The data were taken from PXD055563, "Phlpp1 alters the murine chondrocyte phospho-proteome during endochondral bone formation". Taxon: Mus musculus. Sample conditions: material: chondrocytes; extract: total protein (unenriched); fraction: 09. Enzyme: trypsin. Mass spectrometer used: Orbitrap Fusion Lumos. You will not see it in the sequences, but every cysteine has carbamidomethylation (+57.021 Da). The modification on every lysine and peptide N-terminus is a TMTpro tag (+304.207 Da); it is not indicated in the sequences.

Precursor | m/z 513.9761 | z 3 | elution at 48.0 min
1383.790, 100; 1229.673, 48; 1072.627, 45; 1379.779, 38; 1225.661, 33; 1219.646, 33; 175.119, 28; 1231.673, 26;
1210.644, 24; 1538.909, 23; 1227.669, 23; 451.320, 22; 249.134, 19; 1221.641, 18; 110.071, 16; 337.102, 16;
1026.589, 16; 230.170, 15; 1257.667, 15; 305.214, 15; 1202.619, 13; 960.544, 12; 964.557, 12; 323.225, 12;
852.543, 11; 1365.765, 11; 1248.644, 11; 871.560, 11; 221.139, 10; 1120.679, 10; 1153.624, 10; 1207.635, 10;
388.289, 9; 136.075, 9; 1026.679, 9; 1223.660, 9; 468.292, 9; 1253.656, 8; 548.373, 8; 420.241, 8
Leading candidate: DKYGPPVR, probability 0.98
PTMs: only the fixed ones
Protein's organism: Mus musculus
Precursor neutral mass: 1538.906 Da
Residues whose order the peaks leave open: Y3-G4, P5-V7
Peak identities: y1 (175.12) | y4 (468.29) | y7 (1120.68) | b1 (420.24) | b2 (852.54) | b4 (1072.63) | imm Y (136.08) | cleaved tag (305.21)